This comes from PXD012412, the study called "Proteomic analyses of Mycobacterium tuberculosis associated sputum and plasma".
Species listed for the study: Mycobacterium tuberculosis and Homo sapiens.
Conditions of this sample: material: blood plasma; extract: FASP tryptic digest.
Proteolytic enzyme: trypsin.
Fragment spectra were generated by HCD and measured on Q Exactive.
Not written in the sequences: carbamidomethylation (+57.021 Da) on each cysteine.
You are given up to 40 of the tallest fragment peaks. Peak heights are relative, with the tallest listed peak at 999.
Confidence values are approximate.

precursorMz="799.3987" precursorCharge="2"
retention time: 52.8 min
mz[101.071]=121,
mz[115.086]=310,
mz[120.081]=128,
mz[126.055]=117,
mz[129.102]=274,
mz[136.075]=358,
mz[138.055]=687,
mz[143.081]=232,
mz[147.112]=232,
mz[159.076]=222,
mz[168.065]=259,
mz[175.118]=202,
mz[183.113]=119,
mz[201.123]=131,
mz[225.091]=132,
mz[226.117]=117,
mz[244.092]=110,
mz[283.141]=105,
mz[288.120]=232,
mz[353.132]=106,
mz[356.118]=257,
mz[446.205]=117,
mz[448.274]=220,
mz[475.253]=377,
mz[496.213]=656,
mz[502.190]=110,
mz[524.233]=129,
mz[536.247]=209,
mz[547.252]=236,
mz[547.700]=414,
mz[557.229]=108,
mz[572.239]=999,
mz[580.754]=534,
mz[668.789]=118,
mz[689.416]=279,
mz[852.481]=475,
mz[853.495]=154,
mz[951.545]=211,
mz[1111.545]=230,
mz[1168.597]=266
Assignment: (carb)-VTGEGCVYLQTSLK
Estimated confidence: 70%
Other contenders: something else (confidence 30%)
Neutral mass: 1596.783 Da
Fragment matches: 101.071: Imm-Q, 115.086: a1, 129.102: y1-H2O, 136.075: Imm-Y, 143.081: b1, 147.112: y1, 226.117: b2-H2O, 244.092: int(GEG), 283.141: b3-H2O, 288.120: int(TGE), 448.274: y4, 536.247: int(CVYL), 689.416: y6, 852.481: y7, 951.545: y8, 1168.597: y10